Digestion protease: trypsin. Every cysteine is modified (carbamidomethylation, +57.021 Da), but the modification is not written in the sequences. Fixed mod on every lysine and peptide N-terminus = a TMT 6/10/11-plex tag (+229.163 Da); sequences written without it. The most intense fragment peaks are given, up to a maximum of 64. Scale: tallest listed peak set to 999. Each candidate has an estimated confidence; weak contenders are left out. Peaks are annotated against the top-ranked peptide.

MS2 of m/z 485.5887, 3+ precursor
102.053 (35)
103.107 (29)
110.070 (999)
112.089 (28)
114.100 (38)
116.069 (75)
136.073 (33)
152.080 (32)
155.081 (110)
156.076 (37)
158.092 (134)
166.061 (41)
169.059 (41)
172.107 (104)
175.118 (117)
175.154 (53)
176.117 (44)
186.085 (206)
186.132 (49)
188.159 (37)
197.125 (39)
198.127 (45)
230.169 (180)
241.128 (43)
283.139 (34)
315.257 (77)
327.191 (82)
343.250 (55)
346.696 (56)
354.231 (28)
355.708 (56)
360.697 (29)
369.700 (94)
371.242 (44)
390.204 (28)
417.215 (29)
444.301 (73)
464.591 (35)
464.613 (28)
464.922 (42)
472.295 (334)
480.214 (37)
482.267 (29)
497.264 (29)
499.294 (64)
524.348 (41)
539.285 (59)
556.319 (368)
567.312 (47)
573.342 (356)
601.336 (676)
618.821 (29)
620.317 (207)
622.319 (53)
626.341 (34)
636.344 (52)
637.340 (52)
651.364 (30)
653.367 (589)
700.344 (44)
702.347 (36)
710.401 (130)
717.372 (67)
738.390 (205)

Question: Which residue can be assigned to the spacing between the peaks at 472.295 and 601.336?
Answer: The match is glutamate (E): gap 129.041, residue mass 129.043.

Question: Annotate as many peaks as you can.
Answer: 175.12 is y1 +R | 620.32 is y5 | 717.37 is y6 +P | 343.25 is b1 +L | 472.30 is b2 +E | 601.34 is b3 +E | 738.39 is b4 +H | 369.70 is b4^2 | 567.31 is b8^2 | 158.09 is y1-NH3 | 499.29 is y4-CH4SO | 556.32 is y5-CH4SO | 653.37 is y6-CH4SO | 700.34 is y6-NH3 | 360.70 is b4-H2O^2 | 315.26 is a1 | 444.30 is a2 | 573.34 is a3 | 710.40 is a4 | 155.08 is int(PG) | 186.09 is int(GQ) | 283.14 is int(PGQ) | 102.05 is immonium E | 110.07 is immonium H | 230.17 is intact tag

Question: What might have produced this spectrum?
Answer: LEEHPGQLM(+15.99)R
P(correct): 0.98